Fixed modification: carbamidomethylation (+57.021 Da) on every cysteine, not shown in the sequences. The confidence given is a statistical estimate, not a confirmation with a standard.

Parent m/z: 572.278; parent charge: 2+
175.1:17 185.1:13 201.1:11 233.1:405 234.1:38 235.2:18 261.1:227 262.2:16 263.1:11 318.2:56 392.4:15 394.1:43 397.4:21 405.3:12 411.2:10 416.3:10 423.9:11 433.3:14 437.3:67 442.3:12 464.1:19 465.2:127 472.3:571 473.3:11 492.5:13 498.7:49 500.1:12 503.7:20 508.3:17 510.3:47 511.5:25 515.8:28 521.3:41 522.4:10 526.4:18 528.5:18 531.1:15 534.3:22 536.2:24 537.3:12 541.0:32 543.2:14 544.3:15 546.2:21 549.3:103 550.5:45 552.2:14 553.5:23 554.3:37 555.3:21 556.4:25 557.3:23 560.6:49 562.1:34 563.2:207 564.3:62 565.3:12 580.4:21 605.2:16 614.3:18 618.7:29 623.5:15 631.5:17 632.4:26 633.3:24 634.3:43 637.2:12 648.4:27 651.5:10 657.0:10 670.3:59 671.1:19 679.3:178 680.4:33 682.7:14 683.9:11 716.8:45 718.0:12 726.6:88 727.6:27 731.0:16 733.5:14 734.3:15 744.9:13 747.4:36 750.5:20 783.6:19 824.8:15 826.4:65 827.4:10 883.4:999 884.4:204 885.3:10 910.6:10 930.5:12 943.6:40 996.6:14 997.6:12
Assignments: 234.1 y2 +SK, 394.1 y3 +C, 826.4 y7, 883.4 y8 +G, 498.7 y9^2 +I, 261.1 b2 +FI, 318.2 b3 +G, 580.4 b5 +FD, 750.5 b7 +VA, 546.2 y5-H2O, 233.1 a2, 437.3 a4, 465.2 y4 or b4, 679.3 y6 or b6, 563.2 precursor-H2O^2, 827.4 y7 isotope, 884.4 y8 isotope
Best match: FIGFDVACSK (high)
Formula: C52H78N12O15S | Monoisotopic mass: 1142.5430 Da | Bond coverage: 6 of 9 | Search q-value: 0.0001 | Neutral mass: 1142.541 Da

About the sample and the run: Sample species: Trypanosoma brucei brucei TREU927. Conditions of this sample: strain: TREU927; material: affinity-purified mitoribosomal small subunit assembly intermediate. The enzyme used for digestion was trypsin. The mass spectrometer was LTQ Orbitrap Elite. Fragments were measured at unit resolution, so match them within 0.5 m/z.